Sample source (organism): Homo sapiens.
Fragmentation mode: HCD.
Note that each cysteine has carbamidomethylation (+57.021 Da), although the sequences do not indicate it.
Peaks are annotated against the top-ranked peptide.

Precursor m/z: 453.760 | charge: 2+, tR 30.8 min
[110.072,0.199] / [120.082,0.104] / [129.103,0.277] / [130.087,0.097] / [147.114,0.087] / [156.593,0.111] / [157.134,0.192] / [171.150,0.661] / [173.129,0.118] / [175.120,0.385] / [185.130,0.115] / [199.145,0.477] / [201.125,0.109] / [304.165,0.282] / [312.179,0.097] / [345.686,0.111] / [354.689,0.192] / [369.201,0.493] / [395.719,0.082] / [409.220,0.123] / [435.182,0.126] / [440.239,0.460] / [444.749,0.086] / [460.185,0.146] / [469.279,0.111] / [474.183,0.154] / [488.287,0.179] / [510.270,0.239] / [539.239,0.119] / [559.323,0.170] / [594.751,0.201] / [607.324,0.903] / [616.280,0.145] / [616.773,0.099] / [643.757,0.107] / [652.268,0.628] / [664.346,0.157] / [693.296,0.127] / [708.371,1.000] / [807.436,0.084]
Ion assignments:
mz,ion
708.371,y6
607.324,y5
171.150,a2
199.145,b2
175.120,y1
304.165,y5(2+)
510.270,y4
354.689,y6(2+)
409.220,y3
173.129,int(VT-28)
345.686,y6-18(2+)
201.125,int(VT)
444.749,p-18(2+)
807.436,y7
Potential peptides:
#1 VVTPTYAR - very strong, 99%
PTMs: none | Molecular formula: C41H67N11O12 | Monoisotopic mass: 905.4971 Da | Matched intensity: 50% | From protein: Galactosylgalactosylxylosylprotein 3-beta-glucuronosyltransferase 3 (B3GAT3, O94766) | Position in protein: 79-86 | Taxon: Homo sapiens | Neutral mass: 905.505 Da